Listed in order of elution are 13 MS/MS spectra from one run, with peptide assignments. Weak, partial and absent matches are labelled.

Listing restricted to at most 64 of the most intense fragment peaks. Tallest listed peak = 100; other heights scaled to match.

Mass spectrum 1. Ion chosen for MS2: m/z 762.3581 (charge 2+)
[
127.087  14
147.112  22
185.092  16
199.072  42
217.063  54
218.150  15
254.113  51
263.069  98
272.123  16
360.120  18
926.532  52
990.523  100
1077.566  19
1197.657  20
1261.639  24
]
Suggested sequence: M(+15.99)DPSSPSAM(+15.99)ASLVAK - 90%
Peaks accounted for:
[
127.087  14 ?
147.112  22 y1
185.092  16 internal-PS
199.072  42 b2-CH4SO
217.063  54 ?
218.150  15 y2
254.113  51 internal-PSS-H2O
263.069  98 b2
272.123  16 internal-PSS
360.120  18 b3
926.532  52 y10-CH4SO
990.523  100 y10
1077.566  19 y11
1197.657  20 ?
1261.639  24 y13
]

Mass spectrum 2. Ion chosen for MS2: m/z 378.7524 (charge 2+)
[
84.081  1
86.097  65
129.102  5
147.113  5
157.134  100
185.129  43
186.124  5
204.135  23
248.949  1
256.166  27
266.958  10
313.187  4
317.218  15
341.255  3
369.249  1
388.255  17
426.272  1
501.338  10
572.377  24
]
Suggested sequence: ALAIALGK - 99%
Peaks accounted for:
[
84.081  1 immonium K-NH3
86.097  65 immonium L/I
129.102  5 y1-H2O
147.113  5 y1
157.134  100 a2
185.129  43 b2
186.124  5 y2-H2O
204.135  23 y2
248.949  1 ?
256.166  27 b3
266.958  10 ?
313.187  4 ?
317.218  15 y3
341.255  3 a4
369.249  1 b4
388.255  17 y4
426.272  1 ?
501.338  10 y5
572.377  24 y6
]

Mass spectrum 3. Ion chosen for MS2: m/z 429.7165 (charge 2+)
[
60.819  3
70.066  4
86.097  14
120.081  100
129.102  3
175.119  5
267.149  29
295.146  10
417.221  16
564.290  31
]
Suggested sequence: FFFGANR - 98%
Peaks accounted for:
[
60.819  3 ?
70.066  4 ?
86.097  14 ?
120.081  100 immonium F
129.102  3 ?
175.119  5 y1
267.149  29 a2
295.146  10 b2
417.221  16 y4
564.290  31 y5
]

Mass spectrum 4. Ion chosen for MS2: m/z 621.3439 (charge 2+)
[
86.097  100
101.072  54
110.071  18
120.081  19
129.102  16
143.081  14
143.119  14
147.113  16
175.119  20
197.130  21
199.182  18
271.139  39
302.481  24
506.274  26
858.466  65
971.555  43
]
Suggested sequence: AAQLGEALELAR - 90%
Peaks accounted for:
[
86.097  100 immonium L/I
101.072  54 immonium Q
110.071  18 ?
120.081  19 ?
129.102  16 ?
143.081  14 b2
143.119  14 ?
147.113  16 ?
175.119  20 y1
197.130  21 ?
199.182  18 ?
271.139  39 b3
302.481  24 ?
506.274  26 ?
858.466  65 y8
971.555  43 y9
]

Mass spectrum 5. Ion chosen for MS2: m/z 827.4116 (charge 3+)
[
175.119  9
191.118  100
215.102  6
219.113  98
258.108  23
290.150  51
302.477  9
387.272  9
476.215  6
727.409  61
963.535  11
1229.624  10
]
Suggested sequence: AFAADVDVVTFDHEHVPQDVLR - 90%
Peaks accounted for:
[
175.119  9 y1
191.118  100 a2
215.102  6 internal-DV
219.113  98 b2
258.108  23 internal-AAD
290.150  51 b3
302.477  9 ?
387.272  9 y3
476.215  6 b5
727.409  61 y6
963.535  11 y8
1229.624  10 ?
]

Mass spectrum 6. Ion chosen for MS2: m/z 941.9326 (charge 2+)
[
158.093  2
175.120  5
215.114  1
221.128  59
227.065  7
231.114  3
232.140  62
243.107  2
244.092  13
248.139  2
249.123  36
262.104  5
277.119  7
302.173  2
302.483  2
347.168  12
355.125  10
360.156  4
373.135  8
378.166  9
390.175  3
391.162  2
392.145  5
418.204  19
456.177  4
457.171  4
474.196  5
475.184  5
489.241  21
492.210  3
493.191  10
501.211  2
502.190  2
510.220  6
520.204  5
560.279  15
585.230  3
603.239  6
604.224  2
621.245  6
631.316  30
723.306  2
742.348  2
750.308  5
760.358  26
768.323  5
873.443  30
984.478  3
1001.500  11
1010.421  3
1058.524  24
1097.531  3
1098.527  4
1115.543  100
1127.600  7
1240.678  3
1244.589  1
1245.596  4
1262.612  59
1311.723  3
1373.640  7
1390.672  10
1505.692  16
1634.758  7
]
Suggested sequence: TFEDQFGGQLEAAAADGR - 99%
Peaks accounted for:
[
158.093  2 y1-NH3
175.120  5 y1
215.114  1 y2-NH3
221.128  59 a2
227.065  7 ?
231.114  3 b2-H2O
232.140  62 y2
243.107  2 internal-GGQ
244.092  13 internal-DQ
248.139  2 ?
249.123  36 b2
262.104  5 ?
277.119  7 internal-FE
302.173  2 ?
302.483  2 ?
347.168  12 y3
355.125  10 internal-EDQ-H2O
360.156  4 b3-H2O
373.135  8 internal-EDQ
378.166  9 b3
390.175  3 internal-QFGG
391.162  2 internal-DQF
392.145  5 internal-FED
418.204  19 y4
456.177  4 ?
457.171  4 ?
474.196  5 ?
475.184  5 b4-H2O
489.241  21 y5
492.210  3 ?
493.191  10 b4
501.211  2 ?
502.190  2 ?
510.220  6 ?
520.204  5 internal-FEDQ
560.279  15 y6
585.230  3 ?
603.239  6 b5-H2O
604.224  2 b5-NH3
621.245  6 b5
631.316  30 y7
723.306  2 ?
742.348  2 y8-H2O
750.308  5 b6-H2O
760.358  26 y8
768.323  5 b6
873.443  30 y9
984.478  3 y10-NH3
1001.500  11 y10
1010.421  3 b9
1058.524  24 y11
1097.531  3 y12-H2O
1098.527  4 y12-H2O iso1
1115.543  100 y12
1127.600  7 ?
1240.678  3 ?
1244.589  1 ?
1245.596  4 y13-NH3
1262.612  59 y13
1311.723  3 ?
1373.640  7 y14-NH3
1390.672  10 y14
1505.692  16 y15
1634.758  7 ?
]

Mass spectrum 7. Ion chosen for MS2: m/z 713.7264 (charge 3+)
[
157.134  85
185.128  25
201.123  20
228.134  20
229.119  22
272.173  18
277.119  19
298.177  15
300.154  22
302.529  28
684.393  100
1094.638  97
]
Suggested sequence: ALDEFEVAGLPTVIPFHRK - 30%; alternatively ALDEFEVAGLPTVLPFHRK - 30%
Leucine and isoleucine cannot be told apart here.
Peaks accounted for (top candidate):
[
157.134  85 a2
185.128  25 b2
201.123  20 internal-TV
228.134  20 internal-VAG
229.119  22 internal-LD
272.173  18 ?
277.119  19 internal-EF
298.177  15 internal-PTV
300.154  22 b3
302.529  28 ?
684.393  100 y5
1094.638  97 y9
]

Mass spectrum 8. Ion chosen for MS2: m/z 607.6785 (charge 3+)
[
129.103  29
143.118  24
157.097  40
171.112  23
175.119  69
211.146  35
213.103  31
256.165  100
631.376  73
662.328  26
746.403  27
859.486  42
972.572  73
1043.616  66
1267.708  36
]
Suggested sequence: VGVVAQSHAIIDTLLER - 99%
Peaks accounted for:
[
129.103  29 a2
143.118  24 internal-VA-CO
157.097  40 b2
171.112  23 internal-VA
175.119  69 y1
211.146  35 ?
213.103  31 ?
256.165  100 b3
631.376  73 y5
662.328  26 ?
746.403  27 y6
859.486  42 y7
972.572  73 y8
1043.616  66 y9
1267.708  36 y11
]

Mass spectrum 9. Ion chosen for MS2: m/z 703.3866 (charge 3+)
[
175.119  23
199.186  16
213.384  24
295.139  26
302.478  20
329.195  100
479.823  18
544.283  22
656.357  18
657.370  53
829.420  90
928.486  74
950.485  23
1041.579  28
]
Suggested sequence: QIAETLPGASVLVGDLSQPGR - 90%
Peaks accounted for:
[
175.119  23 y1
199.186  16 ?
213.384  24 ?
295.139  26 ?
302.478  20 ?
329.195  100 y3
479.823  18 ?
544.283  22 y5
656.357  18 b6
657.370  53 y6
829.420  90 y8
928.486  74 y9
950.485  23 b10-H2O
1041.579  28 y10
]

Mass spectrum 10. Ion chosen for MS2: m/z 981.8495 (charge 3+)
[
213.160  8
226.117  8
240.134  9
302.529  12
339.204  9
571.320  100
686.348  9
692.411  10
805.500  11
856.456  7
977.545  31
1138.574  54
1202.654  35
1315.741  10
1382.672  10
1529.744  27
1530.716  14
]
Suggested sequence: LSVAHALLGDPGALVFDEPANGLDPEGIR - 90%
Peaks accounted for:
[
213.160  8 internal-LV
226.117  8 ?
240.134  9 ?
302.529  12 ?
339.204  9 internal-PGAL
571.320  100 y5
686.348  9 y6
692.411  10 b7
805.500  11 b8
856.456  7 y8
977.545  31 b10
1138.574  54 y11
1202.654  35 b13
1315.741  10 b14
1382.672  10 y13
1529.744  27 y14
1530.716  14 ?
]

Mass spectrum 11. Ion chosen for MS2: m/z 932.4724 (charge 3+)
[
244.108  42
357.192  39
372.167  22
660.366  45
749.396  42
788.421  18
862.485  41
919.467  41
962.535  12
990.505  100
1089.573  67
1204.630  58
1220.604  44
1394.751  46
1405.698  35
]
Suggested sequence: LGLHAADAIVDGAWGQMVAMQGTDIVR - 90%
Peaks accounted for:
[
244.108  42 internal-WG
357.192  39 ?
372.167  22 internal-WGQ
660.366  45 y6
749.396  42 b8
788.421  18 y7
862.485  41 b9
919.467  41 y8
962.535  12 ?
990.505  100 y9
1089.573  67 y10
1204.630  58 b13
1220.604  44 y11
1394.751  46 ?
1405.698  35 y13
]

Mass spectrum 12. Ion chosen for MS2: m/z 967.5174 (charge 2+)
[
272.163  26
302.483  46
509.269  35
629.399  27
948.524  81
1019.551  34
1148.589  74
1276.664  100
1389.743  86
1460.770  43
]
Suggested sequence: SALTTALQEAGFDIEVLR - 90%
Peaks accounted for:
[
272.163  26 b3
302.483  46 ?
509.269  35 ?
629.399  27 y5
948.524  81 y8
1019.551  34 y9
1148.589  74 y10
1276.664  100 y11
1389.743  86 y12
1460.770  43 y13
]

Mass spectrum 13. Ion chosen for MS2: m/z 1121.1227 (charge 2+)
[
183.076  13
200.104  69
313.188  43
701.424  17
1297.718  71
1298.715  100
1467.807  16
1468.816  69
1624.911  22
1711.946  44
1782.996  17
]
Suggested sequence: AQLFASGVGLPWALEAQELLK - 90%
Peaks accounted for:
[
183.076  13 b2-NH3
200.104  69 b2
313.188  43 b3
701.424  17 y6
1297.718  71 y11
1298.715  100 y11 iso1
1467.807  16 y13
1468.816  69 ?
1624.911  22 ?
1711.946  44 ?
1782.996  17 ?
]

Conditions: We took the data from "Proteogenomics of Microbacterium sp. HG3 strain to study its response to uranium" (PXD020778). The sample comes from Microbacterium sp. Recorded for this sample: strain: HG3. Protein digestion was performed with trypsin. Instrument of acquisition: Q Exactive HF.